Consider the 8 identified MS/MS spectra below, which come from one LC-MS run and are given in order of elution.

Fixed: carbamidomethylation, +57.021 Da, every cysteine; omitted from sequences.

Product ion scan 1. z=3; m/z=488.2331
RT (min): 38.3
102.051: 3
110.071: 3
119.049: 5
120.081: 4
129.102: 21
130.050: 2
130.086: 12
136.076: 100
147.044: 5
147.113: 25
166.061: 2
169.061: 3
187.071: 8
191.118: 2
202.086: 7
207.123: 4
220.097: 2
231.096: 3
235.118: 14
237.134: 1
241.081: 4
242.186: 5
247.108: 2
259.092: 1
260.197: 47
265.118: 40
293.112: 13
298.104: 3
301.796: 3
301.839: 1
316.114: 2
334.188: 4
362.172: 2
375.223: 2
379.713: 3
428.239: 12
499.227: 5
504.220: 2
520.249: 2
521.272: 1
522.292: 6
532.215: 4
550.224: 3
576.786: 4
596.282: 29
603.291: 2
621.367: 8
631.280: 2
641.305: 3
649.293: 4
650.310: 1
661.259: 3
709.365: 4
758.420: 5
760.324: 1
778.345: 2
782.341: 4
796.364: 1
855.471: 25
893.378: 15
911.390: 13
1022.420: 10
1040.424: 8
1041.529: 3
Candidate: YEEGEPHVFDIK (firm, 99%)
Source protein: Alpha/beta hydrolase fold-3 domain-containing protein (SMACR_05060, A0A8S8ZWQ1)
Protein's organism: Sordaria macrospora
Measured neutral mass: 1461.677 Da
Peaks accounted for:
ion	m/z
imm. Y	136.076
y2	260.197
a2	265.118
internal-PHVFD	596.282
y7	855.471
y1	147.113
y1-H2O	129.102
internal-PH	235.118
b2	293.112
y7^2	428.239
y1-NH3	130.086
internal-EG	187.071
y4	522.292
y2-H2O	242.186
internal-HVFD	499.227
y6	758.420
y10-H2O^2	576.786
internal-PHV	334.188
internal-PH-CO	207.123
imm. F	120.081
internal-EE-H2O	241.081
internal-PHVFDI	709.365
imm. H	110.071
internal-EEG-H2O	298.104
y11-H2O^2	641.305
internal-EG-H2O	169.061
internal-EE-CO	231.096
y6^2	379.713
y9	1041.529
internal-EEG	316.114
y3	375.223
internal-VFD	362.172
internal-HV	237.134
internal-EE	259.092
y9^2	521.272
y11^2	650.310

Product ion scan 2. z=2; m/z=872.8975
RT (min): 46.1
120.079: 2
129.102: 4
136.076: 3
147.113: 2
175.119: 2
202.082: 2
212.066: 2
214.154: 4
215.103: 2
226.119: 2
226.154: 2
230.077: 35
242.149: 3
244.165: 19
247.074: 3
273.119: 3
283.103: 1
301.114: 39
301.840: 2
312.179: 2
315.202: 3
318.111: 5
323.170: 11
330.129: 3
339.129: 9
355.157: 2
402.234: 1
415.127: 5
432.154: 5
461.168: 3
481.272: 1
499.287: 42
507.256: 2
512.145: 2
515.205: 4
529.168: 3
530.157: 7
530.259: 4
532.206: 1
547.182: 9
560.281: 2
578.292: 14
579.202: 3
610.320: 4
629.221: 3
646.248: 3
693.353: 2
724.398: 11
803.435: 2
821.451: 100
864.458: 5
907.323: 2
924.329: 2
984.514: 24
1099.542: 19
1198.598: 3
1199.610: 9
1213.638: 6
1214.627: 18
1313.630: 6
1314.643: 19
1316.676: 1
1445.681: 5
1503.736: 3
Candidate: DNAMDVDYPPQPSAPK (firm, 99%)
Source protein: Transcription factor RfeG (SMACR_05387, A0A8S8ZQR4)
Protein's organism: Sordaria macrospora
Measured neutral mass: 1743.780 Da
Peaks accounted for:
ion	m/z
y8	821.451
y5	499.287
b3	301.114
b2	230.077
y9	984.514
y10	1099.542
y2	244.165
internal-PPQPSA	578.292
internal-PPQ	323.170
y7	724.398
b5	547.182
b5-NH3	530.157
y12	1313.630
b4	432.154
b4-NH3	415.127
internal-AMD	318.111
y6-NH3	610.320
y1-H2O	129.102
y11	1198.598
imm. Y	136.076
y3	315.202
internal-MD	247.074
b6-NH3	629.221
a3	273.119
internal-DVD	330.129
b6	646.248
b5-H2O	529.168
internal-MDVD	461.168
y1	147.113
a2	202.082
internal-PQ	226.119
b2-H2O	212.066
internal-PPQPS	507.256
y2-H2O	226.154
y8-H2O	803.435
internal-DV	215.103
y4	402.234
y5-H2O	481.272
b3-H2O	283.103

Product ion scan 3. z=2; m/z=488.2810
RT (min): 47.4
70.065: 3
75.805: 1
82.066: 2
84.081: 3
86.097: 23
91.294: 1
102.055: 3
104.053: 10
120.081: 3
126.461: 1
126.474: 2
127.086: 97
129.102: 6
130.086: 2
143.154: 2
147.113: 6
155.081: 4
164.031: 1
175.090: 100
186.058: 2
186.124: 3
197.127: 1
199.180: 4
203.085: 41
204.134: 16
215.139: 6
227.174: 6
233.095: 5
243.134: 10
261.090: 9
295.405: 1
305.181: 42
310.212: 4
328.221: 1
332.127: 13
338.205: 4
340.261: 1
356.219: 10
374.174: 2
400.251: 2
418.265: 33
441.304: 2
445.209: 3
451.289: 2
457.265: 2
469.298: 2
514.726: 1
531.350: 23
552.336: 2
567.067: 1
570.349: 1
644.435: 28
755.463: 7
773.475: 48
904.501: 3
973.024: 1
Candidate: AMELILTGK (firm, 99%)
Source protein: Probable enoyl-CoA hydratase, mitochondrial (SMACR_02210, A0A8S8ZMR8)
Protein's organism: Sordaria macrospora
Measured neutral mass: 974.547 Da
Peaks accounted for:
ion	m/z
a2	175.090
y7	773.475
y3	305.181
b2	203.085
y4	418.265
y6	644.435
y5	531.350
imm. L/I	86.097
y2	204.134
b3	332.127
imm. M	104.053
internal-EL	243.134
internal-ELI	356.219
internal-ME	261.090
y7-H2O	755.463
y1-H2O	129.102
internal-LT	215.139
y1	147.113
internal-LI	227.174
internal-ME-CO	233.095
internal-LI-CO	199.180
internal-ELI-H2O	338.205
internal-ILT-H2O	310.212
imm. E	102.055
y2-H2O	186.124
imm. K-NH3	84.081
b4	445.209
internal-ELIL	469.298
y4-H2O	400.251
internal-MEL	374.174
internal-LILT	441.304
y1-NH3	130.086
internal-ILT	328.221
internal-LT-H2O	197.127
internal-LIL	340.261

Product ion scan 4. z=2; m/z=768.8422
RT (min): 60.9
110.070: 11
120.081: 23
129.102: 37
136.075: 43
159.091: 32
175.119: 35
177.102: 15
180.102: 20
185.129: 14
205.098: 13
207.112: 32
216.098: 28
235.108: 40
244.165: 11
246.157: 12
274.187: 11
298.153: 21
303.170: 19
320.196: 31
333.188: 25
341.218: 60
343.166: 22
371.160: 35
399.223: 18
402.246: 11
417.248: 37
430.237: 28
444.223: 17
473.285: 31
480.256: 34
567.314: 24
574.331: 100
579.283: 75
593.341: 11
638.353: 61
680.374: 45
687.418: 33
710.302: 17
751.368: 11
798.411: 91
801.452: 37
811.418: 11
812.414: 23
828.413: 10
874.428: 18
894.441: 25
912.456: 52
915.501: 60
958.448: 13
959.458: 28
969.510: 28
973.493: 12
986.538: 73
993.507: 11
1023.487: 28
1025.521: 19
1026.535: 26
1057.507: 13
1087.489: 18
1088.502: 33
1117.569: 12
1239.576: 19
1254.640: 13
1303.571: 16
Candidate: YASQEM(ox)MSIFSAR (good, 95%); or YASQEMM(ox)SIFSAR (speculative, 5%)
These differ only in where the modification sits.
Source protein: Adenylosuccinate lyase (SMACR_05360, A0A8S8ZNG2)
Protein's organism: Sordaria macrospora
Measured neutral mass: 1535.670 Da
Peaks accounted for (top candidate):
ion	m/z
y6	680.374
imm. Y	136.075
b2	235.108
y1	175.119
y4	480.256
a2	207.112
y9-CH4SO	1023.487
y3	333.188
imm. F	120.081
y9	1087.489
y8	958.448
y2	246.157
y5	593.341
y7	811.418
Apparently also in the isolation window: WKEITTDVNTMANNLTAQVR (3+), giving y2 274.187, y3 402.246, b3 444.223, y4 473.285, y5 574.331, y6 687.418, y7 801.452, b7 874.428, y8 915.501, b8 973.493, y9 986.538

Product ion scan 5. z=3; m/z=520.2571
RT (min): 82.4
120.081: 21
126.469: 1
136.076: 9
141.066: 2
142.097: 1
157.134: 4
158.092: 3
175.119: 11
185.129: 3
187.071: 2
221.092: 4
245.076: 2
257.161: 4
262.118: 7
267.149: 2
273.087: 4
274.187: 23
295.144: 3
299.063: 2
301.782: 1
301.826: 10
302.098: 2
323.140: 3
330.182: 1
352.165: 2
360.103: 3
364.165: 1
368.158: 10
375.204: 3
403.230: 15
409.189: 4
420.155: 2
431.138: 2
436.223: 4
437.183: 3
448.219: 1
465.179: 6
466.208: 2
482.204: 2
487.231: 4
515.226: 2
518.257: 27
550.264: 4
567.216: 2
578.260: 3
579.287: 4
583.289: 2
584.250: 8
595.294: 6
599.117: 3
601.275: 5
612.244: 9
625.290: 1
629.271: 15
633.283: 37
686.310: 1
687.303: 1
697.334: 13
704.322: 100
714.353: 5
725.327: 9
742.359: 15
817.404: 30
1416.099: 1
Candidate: YGFFNILADDEVR (firm, 99%)
Source protein: Thioredoxin domain-containing protein (SMACR_08463, A0A8S8ZHC2)
Protein's organism: Sordaria macrospora
Measured neutral mass: 1557.749 Da
Peaks accounted for:
ion	m/z
y6	704.322
y5	633.283
y7	817.404
y4	518.257
y2	274.187
imm. F	120.081
y3	403.230
b5	629.271
b6	742.359
y1	175.119
b3	368.158
b5-NH3	612.244
b6-NH3	725.327
imm. Y	136.076
internal-FN	262.118
a5	601.275
b2	221.092
y2-NH3	257.161
internal-LA-CO	157.134
a4	487.231
internal-FFN	409.189
y1-NH3	158.092
internal-DDE	360.103
internal-LA	185.129
internal-FNI	375.204
internal-FF	295.144
internal-DE	245.076
internal-FF-CO	267.149
internal-AD	187.071
internal-GFFN	466.208
b4	515.226
internal-ADD	302.098
internal-ADDE	431.138
internal-GFF	352.165
y6-H2O	686.310

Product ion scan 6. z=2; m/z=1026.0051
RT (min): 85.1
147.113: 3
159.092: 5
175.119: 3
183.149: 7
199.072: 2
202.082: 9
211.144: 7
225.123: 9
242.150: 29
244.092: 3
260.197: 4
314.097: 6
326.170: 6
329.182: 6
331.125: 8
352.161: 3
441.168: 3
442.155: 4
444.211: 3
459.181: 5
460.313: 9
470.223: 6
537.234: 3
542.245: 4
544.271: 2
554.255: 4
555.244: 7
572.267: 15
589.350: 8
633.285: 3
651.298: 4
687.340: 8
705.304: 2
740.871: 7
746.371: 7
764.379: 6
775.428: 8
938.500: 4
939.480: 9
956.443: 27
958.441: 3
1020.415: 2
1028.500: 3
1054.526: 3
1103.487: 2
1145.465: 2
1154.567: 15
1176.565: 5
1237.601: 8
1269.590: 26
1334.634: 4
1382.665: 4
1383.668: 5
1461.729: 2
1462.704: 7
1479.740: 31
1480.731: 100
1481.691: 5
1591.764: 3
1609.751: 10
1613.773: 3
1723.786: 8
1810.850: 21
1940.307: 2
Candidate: LQSNEPIDTDYWESLLK (firm, 99%)
Source protein: Splicing factor Cactin (SMACR_09091, A0A8S8ZN53)
Protein's organism: Sordaria macrospora
Measured neutral mass: 2049.996 Da
Peaks accounted for:
ion	m/z
y12	1479.740
b2	242.150
y10	1269.590
y9	1154.567
b5	572.267
y4	460.313
b2-NH3	225.123
y6	775.428
internal-SNE	331.125
y5	589.350
y12-NH3	1462.704
b5-NH3	555.244
internal-PID	326.170
b3	329.182
y11 13C	1383.668
internal-QSNE	459.181
imm. W	159.092
y11	1382.665
b5-H2O	554.255
y7	938.500
y2	260.197
b6-H2O	651.298
internal-PIDTD	542.245
y1	147.113
y13-NH3	1591.764
y12-H2O	1461.729
internal-PIDTDY	705.304
a5	544.271

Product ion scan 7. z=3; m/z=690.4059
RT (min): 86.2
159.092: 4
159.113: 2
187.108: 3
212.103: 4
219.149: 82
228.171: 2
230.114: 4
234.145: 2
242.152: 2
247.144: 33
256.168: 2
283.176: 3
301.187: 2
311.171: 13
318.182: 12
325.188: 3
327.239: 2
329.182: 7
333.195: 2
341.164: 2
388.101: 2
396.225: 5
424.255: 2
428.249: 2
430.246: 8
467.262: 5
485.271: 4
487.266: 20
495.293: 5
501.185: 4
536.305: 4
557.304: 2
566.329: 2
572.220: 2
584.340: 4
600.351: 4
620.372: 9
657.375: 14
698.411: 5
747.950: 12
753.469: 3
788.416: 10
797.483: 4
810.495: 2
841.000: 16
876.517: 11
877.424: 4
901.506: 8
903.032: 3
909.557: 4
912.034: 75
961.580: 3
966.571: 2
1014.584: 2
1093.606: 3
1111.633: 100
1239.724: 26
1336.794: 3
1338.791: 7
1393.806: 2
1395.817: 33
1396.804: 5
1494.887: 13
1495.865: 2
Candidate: FVAASVVGVKPLLMGIGPWK (firm, 99%)
Source protein: acetyl-CoA C-acyltransferase (SMACR_03432, A0A8S8ZM99)
Protein's organism: Sordaria macrospora
Measured neutral mass: 2068.196 Da
Peaks accounted for:
ion	m/z
y10	1111.633
a2	219.149
y18^2	912.034
b2	247.144
y13	1395.817
y11	1239.724
y4	487.266
y16^2	841.000
y6	657.375
y14	1494.887
b3	318.182
y14^2	747.950
y17^2	876.517
y7	788.416
y11^2	620.372
y3	430.246
y8	901.506
internal-VAAS	329.182
y12	1338.791
y13^2	698.411
internal-AAS	230.114
y5	600.351
internal-AAS-H2O	212.103
y15^2	797.483
imm. W	159.092
internal-GIGP	325.188
y19^2	961.580
internal-SV	187.108
y18-H2O^2	903.032
internal-VVG	256.168
y9	1014.584
internal-VK	228.171
internal-VAA	242.152
internal-GPW	341.164
y2	333.195
internal-SV-CO	159.113
b6-H2O	557.304

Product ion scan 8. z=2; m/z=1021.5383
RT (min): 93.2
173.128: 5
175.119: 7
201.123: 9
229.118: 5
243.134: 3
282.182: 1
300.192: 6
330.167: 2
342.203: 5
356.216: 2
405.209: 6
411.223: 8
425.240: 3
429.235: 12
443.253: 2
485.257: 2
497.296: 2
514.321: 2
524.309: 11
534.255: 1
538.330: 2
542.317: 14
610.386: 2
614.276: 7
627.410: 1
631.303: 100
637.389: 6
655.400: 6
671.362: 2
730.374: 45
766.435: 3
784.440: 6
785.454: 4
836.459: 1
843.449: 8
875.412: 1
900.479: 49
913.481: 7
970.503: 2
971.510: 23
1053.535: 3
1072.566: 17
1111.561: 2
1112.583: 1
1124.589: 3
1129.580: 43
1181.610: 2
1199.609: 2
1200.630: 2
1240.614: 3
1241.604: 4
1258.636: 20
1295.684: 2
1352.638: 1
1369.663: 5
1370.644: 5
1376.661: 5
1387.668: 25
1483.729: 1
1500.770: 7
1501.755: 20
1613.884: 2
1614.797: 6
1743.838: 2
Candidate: SLVELLEEGTAGIVPETER (firm, 99%)
Source protein: CMP/dCMP-type deaminase domain-containing protein (SMACR_00718, A0A8S9A6B5)
Protein's organism: Sordaria macrospora
Measured neutral mass: 2041.062 Da
Peaks accounted for:
ion	m/z
y5	631.303
y8	900.479
y6	730.374
y11	1129.580
y13	1387.668
y9	971.510
y12	1258.636
y10	1072.566
b5	542.317
b4	429.235
b5-H2O	524.309
b2	201.123
y7	843.449
b4-H2O	411.223
y1	175.119
y5-NH3	614.276
y14	1500.770
b8	913.481
b6	655.400
b3	300.192
y3	405.209
b7	784.440
b6-H2O	637.389
y13-NH3	1370.644
y13-H2O	1369.663
internal-LVE	342.203
a2	173.128
internal-VE	229.118
y12-NH3	1241.604
b11-H2O	1124.589
b10-H2O	1053.535
internal-EL	243.134
b7-H2O	766.435
y12-H2O	1240.614
b12-H2O	1181.610
b12	1199.609
a5	514.321
internal-ELLE	485.257
y11-H2O	1111.561
b9	970.503
internal-ELL	356.216
y14-NH3	1483.729
a6	627.410
y4	534.255
b3-H2O	282.182

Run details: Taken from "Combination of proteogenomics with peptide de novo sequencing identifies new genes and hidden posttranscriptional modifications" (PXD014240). Source organism: Sordaria macrospora. The sample: strain: R19027 (wild type); genotype: wild type; genome: PRJNA391581; material: mycelium; time: 7 days; medium: BMM liquid medium; method: trypsin digestion, pH 8. Peptides were generated by digestion with trypsin.